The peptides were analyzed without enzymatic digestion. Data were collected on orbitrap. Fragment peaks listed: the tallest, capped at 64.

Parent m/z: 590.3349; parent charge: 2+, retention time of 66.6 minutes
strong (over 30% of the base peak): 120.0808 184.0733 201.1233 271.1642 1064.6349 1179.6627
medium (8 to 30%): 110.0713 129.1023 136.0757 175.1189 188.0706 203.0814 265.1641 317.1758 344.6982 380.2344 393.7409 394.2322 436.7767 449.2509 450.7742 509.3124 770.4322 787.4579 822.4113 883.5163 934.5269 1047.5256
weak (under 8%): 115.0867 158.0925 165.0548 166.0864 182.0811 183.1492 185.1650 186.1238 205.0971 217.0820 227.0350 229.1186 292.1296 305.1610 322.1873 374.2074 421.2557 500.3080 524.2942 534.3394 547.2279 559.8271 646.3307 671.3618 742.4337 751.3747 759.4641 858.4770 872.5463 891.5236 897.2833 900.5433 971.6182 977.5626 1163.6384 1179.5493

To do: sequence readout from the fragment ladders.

The precursor ion (m/z 590.3349, charge 2+) has a neutral mass of 1178.655 Da.

In the y series, reading runs from the C-terminus and begins at water plus a proton (19.018):
y1 175.1189: +156.1011 = R
y2 322.1873: +147.0684 = F
y3 421.2557: +99.0684 = V
y4 534.3394: +113.0837 = L/I
y(n) 1064.6349: +530.2955 = a gap of unknown composition
Beyond the last y ion, up to the whole peptide (MH+): 115.03 = D

The b series goes from the N-terminus, and its starting value is a proton (1.007):
b2 229.1186: +228.1113 = a gap that fits D + L/I, or E + V, or M + P (order open)
b(n) 646.3307: +417.2121 = a gap of unknown composition
b(n) 858.4770: +212.1463 = a gap that fits L/I + V (order open)
Delta mass, final b ion to full peptide (MH+ minus water): 303.17 = a gap that fits F + R (order open)

Joining the ladders at b 229.1186 and y 1064.6349: 113.08 = L/I

Combined: DL{417.2121}LVFR. These steps give only the mass of each gap. Read L as L or I.

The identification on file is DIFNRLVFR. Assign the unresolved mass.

Gap 417.2121 -> FNR (417.212)
The peptide's calculated mass is 1178.656 Da.

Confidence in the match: very high, 99%
Peak identities: y1 at 175.1189, y2 at 322.1873, y3 at 421.2557, y4 at 534.3394, y8 at 1064.6349, b2 at 229.1186, b5 at 646.3307, b7 at 858.4770, y1-NH3 at 158.0925, y2-NH3 at 305.1610, y6-NH3 at 787.4579, y6-NH3^2 at 394.2322, y7-NH3 at 934.5269, a2 at 201.1233, parent at 1179.6627, imm(F) at 120.0808